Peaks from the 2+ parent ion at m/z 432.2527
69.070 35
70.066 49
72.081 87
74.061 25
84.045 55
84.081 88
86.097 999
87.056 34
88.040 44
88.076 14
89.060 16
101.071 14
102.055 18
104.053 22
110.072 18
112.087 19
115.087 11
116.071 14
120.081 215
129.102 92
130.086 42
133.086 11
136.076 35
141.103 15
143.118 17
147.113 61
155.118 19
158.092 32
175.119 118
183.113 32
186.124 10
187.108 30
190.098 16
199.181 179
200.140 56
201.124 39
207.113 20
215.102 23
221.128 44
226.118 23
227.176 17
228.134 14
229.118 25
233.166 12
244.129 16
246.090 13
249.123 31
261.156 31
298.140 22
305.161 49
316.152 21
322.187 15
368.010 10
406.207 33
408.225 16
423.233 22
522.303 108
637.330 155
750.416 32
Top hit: IIDVTFR (99%)
Modified residues: none | Molecular formula: C40H66N10O11 | Error: -0.5 ppm | Matched intensity: 73% | Bonds covered: 6 of 6 | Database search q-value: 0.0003 | Source protein: ABC transporter E family member 1, putative (PF3D7_1368200, Q8I6Z4) | Position in protein: 581-587 | Species: Plasmodium falciparum | Measured neutral mass: 862.491 Da | Order taken from the database: none
Annotated peaks: 86.097 L/I immonium, 120.081 F immonium, 199.181 a2, 637.330 y5, 175.119 y1, 522.303 y4, 72.081 V immonium, 305.161 y2-NH3, 221.128 int(TF-CO), 88.040 D immonium, 201.124 int(VT), 406.207 y3-NH3, 183.113 int(VT-H2O), 158.092 y1-NH3, 750.416 y6, 249.123 int(TF), 187.108 int(DV-CO), 229.118 int(ID), 74.061 T immonium, 215.102 int(DV), 298.140 int(DVT-H2O), 423.233 y3, 316.152 int(DVT), 112.087 R-NH3 immonium, 227.176 b2, 322.187 y2

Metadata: The material is from Plasmodium falciparum 3D7. Sample conditions: genotype: episomal PfRbx1-myc expression; treatment: Myc-Trap immunoprecipitation; extract: anti-Myc immunoprecipitate eluate. Digestion of the proteins employed trypsin. Mass spectrometer: Q Exactive HF. Fragmentation method: HCD.